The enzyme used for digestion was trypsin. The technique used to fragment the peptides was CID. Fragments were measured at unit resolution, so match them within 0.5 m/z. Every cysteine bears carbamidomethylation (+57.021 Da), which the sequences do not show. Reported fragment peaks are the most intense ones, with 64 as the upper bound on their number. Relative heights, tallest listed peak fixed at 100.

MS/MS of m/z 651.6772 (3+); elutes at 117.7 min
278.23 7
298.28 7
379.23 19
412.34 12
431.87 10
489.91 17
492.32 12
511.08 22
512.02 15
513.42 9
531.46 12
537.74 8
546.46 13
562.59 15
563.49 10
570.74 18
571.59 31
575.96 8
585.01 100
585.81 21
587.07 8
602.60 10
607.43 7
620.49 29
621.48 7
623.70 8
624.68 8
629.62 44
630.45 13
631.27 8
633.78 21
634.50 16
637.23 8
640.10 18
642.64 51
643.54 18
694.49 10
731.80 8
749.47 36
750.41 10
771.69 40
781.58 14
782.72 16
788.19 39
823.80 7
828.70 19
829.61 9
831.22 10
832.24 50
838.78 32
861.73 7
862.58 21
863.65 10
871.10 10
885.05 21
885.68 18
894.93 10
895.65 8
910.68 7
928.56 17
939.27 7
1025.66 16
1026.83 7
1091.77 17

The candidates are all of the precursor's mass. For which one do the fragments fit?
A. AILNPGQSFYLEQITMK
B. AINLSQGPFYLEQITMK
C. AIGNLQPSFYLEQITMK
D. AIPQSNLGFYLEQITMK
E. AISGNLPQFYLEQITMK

AILNPGQSFYLEQITMK, choice A.

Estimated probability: 99%
Peak assignments:
  278.23 y2
  298.28 b3
  379.23 y3
  412.34 b4
  431.87 y7^2
  492.32 y4
  513.42 y8^2
  546.46 b10^2
  587.07 y9^2
  620.49 y5
  694.49 b7 or y11^2
  749.47 y6
  750.41 y6 isotope
  771.69 y13^2
  781.58 b8
  788.19 b14^2
  828.70 y14^2
  838.78 b15^2
  862.58 y7
  863.65 y7 isotope
  885.05 y15^2
  928.56 b9
  1025.66 y8
  1026.83 y8 isotope
  1091.77 b10